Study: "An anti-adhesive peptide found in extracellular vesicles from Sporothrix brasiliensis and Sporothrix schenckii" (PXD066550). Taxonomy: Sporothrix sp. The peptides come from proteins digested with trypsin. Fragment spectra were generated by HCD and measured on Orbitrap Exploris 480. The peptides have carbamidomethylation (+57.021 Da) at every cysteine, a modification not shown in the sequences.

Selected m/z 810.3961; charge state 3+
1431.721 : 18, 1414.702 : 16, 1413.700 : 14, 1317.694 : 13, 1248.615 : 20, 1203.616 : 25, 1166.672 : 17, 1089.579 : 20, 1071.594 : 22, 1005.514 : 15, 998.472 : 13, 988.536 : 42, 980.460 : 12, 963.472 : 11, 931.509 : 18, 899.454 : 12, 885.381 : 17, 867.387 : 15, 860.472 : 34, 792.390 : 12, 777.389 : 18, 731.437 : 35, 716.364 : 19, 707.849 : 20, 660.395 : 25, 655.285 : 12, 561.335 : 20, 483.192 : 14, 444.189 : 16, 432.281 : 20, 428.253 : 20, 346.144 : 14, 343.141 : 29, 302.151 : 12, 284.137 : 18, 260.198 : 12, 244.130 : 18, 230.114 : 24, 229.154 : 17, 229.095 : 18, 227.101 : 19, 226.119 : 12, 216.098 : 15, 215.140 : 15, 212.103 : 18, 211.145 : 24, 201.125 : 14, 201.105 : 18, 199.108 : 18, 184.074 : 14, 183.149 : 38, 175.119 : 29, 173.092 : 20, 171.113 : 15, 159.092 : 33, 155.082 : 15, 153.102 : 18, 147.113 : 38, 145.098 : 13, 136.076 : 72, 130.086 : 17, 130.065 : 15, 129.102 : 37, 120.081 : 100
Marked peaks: Imm-F at 120.081, y1-H2O at 129.102, y1-NH3 at 130.086, Imm-Y at 136.076, a2 at 145.098, y1 at 147.113, b2-H2O at 155.082, internal AV at 171.113, b2 at 173.092, internal LP-CO at 183.149, internal LP at 211.145, internal TGA-H2O at 212.103, internal NT at 216.098, internal TGA at 230.114, y2 at 260.198, b3-H2O at 302.151, internal DMV at 346.144, y4 at 432.281, internal FGYD at 483.192, y5 at 561.335, b6 at 655.285, y6 at 660.395, y14-NH3++ at 707.849, y14++ at 716.364, y7 at 731.437, y8 at 860.472, b8-H2O at 867.387, b8 at 885.381, y9 at 931.509, b9-H2O at 980.460, y10 at 988.536, b9 at 998.472, y11 at 1089.579, y12 at 1203.616, y14-H2O at 1413.700, y14-NH3 at 1414.702, y14 at 1431.721
Assignment: ATFGYDMVLPMNTGAEAVETAIK (prob. 99%)
Elemental formula: C107H169N25O35S2
Theoretical neutral mass: 2428.1654 Da
Mass error: +0.4 ppm
Intensity explained: 65%
Source protein: Ornithine aminotransferase (CAR2, A0ABP0DZ76)
Precursor neutral mass: 2428.166 Da
Residues whose order the peaks leave open: A1-T2, F3-D6, M7-V8, P10-M11, T20-A21